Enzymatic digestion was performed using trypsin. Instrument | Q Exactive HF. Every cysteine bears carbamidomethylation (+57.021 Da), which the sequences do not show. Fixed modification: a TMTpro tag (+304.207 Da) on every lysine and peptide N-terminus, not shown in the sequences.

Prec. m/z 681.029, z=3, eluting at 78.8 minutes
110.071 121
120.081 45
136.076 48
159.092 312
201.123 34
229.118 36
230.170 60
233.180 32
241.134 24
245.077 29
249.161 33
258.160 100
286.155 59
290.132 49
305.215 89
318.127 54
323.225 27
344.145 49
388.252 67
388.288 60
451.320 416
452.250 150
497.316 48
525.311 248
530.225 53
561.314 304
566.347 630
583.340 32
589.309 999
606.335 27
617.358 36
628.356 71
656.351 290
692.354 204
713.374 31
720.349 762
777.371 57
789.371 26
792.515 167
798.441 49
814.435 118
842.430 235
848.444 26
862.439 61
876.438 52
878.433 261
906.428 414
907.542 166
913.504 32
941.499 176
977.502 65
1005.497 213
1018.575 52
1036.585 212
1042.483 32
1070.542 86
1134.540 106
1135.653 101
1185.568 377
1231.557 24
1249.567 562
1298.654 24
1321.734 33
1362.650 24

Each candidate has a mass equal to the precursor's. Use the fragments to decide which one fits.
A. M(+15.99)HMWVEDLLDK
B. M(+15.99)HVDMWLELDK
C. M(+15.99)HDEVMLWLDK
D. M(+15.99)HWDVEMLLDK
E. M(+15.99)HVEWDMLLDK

Answer: A

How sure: 99%
Fragment matches:
* 110.071 = H immonium
* 159.092 = W immonium
* 201.123 = int(VE-CO)
* 229.118 = int(VE)
* 245.077 = int(ED)
* 286.155 = b2-H2O^2+
* 290.132 = int(MW-CO)
* 305.215 = intact tag
* 318.127 = int(MW)
* 344.145 = int(VED)
* 388.252 = y4-NH3^2+
* 451.320 = y1
* 452.250 = b1
* 525.311 = b2-CH4SO
* 530.225 = int(WVED)
* 561.314 = a2
* 566.347 = y2
* 589.309 = b2
* 656.351 = b3-CH4SO
* 692.354 = a3
* 720.349 = b3
* 792.515 = y4
* 842.430 = b4-CH4SO
* 878.433 = a4
* 906.428 = b4
* 907.542 = y5
* 941.499 = b5-CH4SO
* 977.502 = a5
* 1005.497 = b5
* 1018.575 = y6-H2O
* 1036.585 = y6
* 1070.542 = b6-CH4SO
* 1134.540 = b6
* 1135.653 = y7
* 1185.568 = b7-CH4SO
* 1231.557 = b7-H2O
* 1249.567 = b7
* 1298.654 = b8-CH4SO
* 1321.734 = y8
* 1362.650 = b8